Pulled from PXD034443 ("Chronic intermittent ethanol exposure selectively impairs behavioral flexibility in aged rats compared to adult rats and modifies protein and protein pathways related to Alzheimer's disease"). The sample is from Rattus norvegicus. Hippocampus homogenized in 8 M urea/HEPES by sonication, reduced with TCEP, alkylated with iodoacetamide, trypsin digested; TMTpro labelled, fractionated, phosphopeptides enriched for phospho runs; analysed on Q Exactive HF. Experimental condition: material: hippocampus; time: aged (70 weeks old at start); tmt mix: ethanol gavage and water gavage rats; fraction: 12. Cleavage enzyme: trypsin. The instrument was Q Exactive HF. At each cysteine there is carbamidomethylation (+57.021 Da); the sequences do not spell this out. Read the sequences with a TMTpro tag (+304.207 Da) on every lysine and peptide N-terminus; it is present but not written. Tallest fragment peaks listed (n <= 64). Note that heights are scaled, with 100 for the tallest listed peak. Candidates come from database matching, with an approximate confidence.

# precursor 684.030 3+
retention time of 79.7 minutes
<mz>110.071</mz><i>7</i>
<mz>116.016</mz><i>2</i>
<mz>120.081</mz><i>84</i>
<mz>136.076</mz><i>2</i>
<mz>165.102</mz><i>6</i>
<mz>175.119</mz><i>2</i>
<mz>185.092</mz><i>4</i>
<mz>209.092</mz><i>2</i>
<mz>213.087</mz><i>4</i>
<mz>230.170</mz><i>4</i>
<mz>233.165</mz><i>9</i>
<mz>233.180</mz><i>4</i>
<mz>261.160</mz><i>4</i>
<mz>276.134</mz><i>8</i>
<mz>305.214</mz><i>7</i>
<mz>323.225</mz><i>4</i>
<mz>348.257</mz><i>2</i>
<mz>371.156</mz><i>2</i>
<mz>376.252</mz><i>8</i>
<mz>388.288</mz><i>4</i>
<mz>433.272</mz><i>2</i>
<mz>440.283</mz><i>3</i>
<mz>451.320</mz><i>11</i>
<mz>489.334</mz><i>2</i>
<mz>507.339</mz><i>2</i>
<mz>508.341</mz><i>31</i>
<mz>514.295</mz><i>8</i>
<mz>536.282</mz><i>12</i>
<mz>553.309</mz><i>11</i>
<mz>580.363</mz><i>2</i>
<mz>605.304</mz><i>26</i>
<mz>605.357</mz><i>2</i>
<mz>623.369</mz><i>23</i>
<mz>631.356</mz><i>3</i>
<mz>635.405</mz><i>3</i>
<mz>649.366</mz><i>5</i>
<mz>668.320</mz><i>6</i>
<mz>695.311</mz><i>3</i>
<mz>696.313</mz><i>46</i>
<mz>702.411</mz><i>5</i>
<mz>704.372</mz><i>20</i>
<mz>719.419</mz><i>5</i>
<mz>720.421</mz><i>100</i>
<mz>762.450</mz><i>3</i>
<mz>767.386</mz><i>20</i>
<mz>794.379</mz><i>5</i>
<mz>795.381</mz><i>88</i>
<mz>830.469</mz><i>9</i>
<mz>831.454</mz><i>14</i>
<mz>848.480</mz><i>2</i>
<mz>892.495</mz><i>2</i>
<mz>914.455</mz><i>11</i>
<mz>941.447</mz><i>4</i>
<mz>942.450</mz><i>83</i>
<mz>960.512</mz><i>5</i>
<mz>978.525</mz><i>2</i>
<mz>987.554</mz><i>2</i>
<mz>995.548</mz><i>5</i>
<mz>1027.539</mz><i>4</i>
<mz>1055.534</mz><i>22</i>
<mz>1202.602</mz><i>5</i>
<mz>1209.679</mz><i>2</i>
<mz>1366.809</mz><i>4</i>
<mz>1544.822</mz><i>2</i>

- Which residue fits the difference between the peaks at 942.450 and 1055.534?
  Gap 113.084: leucine or isoleucine (L/I), residue mass 113.084.

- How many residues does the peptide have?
  A total of 12 residues.

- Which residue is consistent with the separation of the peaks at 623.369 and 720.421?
  The interval measures 97.052 and matches proline (P), residue mass 97.053.

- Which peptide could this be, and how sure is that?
  ACCVFIFQPN[+0.9840]GK 99%

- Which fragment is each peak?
  imm. F (120.081), PN[+0.9840]-CO internal (185.092), PN[+0.9840] internal (213.087), FI-CO internal (233.165), FI internal (261.160), FQ internal (276.134), whole tag (305.214), a1 (348.257), b1 (376.252), y1 (451.320), y2 (508.341), b2 (536.282), y3-H2O (605.357), y3 (623.369), a3 (668.320), b3 (696.313), y4-H2O (702.411), y4 (720.421), a4 (767.386), b4 (795.381), y5-NH3 (831.454), y5 (848.480), a5 (914.455), b5 (942.450), y6-NH3 (978.525), y6 (995.548), a6 (1027.539), b6 (1055.534), b7 (1202.602)

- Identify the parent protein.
  Tripartite motif-containing protein 2 (Trim2, D3ZQG6), residues 596 to 607.

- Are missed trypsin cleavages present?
  Zero.

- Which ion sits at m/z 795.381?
  That's b4 at m/z 795.381, in other words the first 4 residues (ACCV), charge 1+.